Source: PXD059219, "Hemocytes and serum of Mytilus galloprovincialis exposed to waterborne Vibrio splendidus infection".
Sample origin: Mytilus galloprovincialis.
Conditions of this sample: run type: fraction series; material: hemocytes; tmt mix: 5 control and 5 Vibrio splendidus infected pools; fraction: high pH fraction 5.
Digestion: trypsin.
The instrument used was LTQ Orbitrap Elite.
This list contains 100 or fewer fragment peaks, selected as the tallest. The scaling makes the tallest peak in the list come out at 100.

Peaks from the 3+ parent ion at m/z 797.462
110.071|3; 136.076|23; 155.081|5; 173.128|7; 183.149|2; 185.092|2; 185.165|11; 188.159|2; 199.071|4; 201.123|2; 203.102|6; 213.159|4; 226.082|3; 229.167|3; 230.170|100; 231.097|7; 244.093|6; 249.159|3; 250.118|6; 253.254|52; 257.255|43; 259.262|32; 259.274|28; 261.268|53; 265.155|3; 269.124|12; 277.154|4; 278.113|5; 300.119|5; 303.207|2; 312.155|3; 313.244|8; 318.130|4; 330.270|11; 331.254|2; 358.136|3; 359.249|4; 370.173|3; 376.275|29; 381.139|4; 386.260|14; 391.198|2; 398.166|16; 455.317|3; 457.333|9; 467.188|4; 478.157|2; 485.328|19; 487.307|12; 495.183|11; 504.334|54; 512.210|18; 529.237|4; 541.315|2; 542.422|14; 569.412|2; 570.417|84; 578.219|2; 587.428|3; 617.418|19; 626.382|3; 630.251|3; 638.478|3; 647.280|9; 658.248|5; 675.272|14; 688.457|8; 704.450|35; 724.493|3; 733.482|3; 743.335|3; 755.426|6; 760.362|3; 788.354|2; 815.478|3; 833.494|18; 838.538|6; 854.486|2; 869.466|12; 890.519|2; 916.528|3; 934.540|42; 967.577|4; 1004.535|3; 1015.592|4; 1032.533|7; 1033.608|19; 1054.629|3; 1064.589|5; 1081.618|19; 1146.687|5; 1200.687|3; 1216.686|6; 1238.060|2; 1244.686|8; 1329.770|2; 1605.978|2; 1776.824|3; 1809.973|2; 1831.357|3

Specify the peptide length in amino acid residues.
It contains 17 residues.

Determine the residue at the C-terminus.
Lysine [K].

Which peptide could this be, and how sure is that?
LVK(+229.16)PGNENYLVTESIQK(+229.16) [high, 99%]

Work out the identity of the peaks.
230.170 is intact tag | 570.417 is b3 | 504.334 is y2 | 934.540 is y6 | 704.450 is y4 | 376.275 is y1 | 136.076 is imm Y | 1081.618 is b8 | 617.418 is y3 | 1033.608 is y7 | 512.210 is internal PGNEN | 833.494 is y5 | 398.166 is internal PGNE | 675.272 is internal PGNENY | 542.422 is a3 | 487.307 is y2-17 | 269.124 is internal PGN | 185.165 is a2 | 1244.686 is b9 | 838.538 is b6 | 1216.686 is a9 | 1146.687 is y8 | 300.119 is internal TES-18 | 1064.589 is b8-17 | 1015.592 is y7-18 | 318.130 is internal TES | 967.577 is b7 | 213.159 is b2 | 359.249 is y1-17 | 916.528 is y6-18 | 815.478 is y5-18 | 724.493 is b5 | 358.136 is internal NEN | 626.382 is internal K(+229.16)PGN | 391.198 is internal NYL | 541.315 is b8^2